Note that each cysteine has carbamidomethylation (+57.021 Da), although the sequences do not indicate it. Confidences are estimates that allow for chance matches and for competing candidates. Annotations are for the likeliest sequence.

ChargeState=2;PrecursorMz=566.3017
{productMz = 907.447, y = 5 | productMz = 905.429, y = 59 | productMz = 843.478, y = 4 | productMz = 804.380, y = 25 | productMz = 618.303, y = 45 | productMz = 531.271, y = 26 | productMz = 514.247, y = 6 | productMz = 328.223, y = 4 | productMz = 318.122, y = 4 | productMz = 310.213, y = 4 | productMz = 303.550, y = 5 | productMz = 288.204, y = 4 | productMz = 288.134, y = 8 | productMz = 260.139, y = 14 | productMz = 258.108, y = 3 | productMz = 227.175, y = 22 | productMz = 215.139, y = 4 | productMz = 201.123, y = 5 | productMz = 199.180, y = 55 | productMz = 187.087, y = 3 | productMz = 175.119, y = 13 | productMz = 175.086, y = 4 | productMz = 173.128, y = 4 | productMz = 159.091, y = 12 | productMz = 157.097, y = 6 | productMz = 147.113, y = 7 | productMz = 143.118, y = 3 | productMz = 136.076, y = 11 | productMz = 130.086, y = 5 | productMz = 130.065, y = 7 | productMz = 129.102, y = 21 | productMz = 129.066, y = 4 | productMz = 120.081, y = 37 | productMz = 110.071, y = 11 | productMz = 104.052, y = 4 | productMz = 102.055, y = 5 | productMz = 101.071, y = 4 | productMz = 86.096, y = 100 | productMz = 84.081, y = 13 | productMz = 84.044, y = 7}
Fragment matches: 175.119 -> y1+ +R | 531.271 -> y4+ +PVC | 618.303 -> y5+ +S | 804.380 -> y6+ +W | 905.429 -> y7+ +T | 227.175 -> b2+ +LI | 328.223 -> b3+ +T | 318.122 -> y2-NH3+ | 514.247 -> y4-NH3+ | 310.213 -> b3-H2O+ | 199.180 -> a2+ | 215.139 -> int(IT) | 260.139 -> int(TW-CO) | 288.134 -> int(TW) | 86.096 -> immonium L/I | 159.091 -> immonium W
Likeliest peptide: LITWSPVCR (high)
Mods: only the fixed ones
Calculated mass: 1130.5907 Da
Precursor mass error: -1.6 ppm
Intensity explained: 69%
Cleavages seen: 5 of 8
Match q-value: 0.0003
Protein: Glutathione peroxidase 1 (GPX1, P07203)
Residues: 149-157
Precursor neutral mass: 1130.589 Da
Residues whose order the peaks leave open: P6-C8

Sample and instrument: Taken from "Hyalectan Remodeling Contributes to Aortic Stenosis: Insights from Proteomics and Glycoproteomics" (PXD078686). In terms of species, the sample is from Homo sapiens. Sample conditions: material: aortic valve leaflet; extract: 4 M guanidine hydrochloride extract (core matrisome), deglycosylated. The peptides come from proteins digested with trypsin. Which instrument and fragmentation? Q Exactive HF and HCD.